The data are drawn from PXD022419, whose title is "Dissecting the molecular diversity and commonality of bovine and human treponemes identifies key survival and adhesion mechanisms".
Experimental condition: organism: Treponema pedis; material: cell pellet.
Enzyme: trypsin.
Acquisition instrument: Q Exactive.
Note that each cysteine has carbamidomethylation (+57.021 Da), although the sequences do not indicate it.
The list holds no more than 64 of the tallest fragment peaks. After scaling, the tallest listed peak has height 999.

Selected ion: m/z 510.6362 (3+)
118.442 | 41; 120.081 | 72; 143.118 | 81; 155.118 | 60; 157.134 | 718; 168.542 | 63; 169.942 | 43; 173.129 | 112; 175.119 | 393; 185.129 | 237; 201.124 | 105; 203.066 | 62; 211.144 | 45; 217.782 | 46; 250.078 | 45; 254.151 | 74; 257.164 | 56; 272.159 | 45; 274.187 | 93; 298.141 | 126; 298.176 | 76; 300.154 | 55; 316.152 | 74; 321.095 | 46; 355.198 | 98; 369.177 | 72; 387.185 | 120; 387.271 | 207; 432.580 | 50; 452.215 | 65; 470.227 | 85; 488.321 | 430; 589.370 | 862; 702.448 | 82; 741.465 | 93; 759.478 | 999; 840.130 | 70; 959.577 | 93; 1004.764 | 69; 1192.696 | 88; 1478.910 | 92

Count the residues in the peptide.
Residue count: 15.

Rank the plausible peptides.
ALDSLATVGLTTLVR - very strong, 99%

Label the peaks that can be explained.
{"y7": 759.478, "y5": 589.370, "a2": 157.134, "y4": 488.321, "y1": 175.119, "b2": 185.129, "y3": 387.271, "internal LDS-18": 298.141, "b4": 387.185, "internal SL-28": 173.129, "internal SL": 201.124, "y9": 959.577, "y2": 274.187, "y7-18": 741.465, "y6": 702.448, "internal LDS": 316.152, "b4-18": 369.177, "internal DS": 203.066, "y2-17": 257.164, "b3": 300.154, "a3": 272.159}

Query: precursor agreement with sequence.
Calculated m/z 510.6348 implies an error of +2.8 ppm.

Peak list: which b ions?
b2, b3 and b4.

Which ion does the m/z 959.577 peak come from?
m/z 959.577 is due to y9, that is, the last 9 residues (TVGLTTLVR), charge 1+.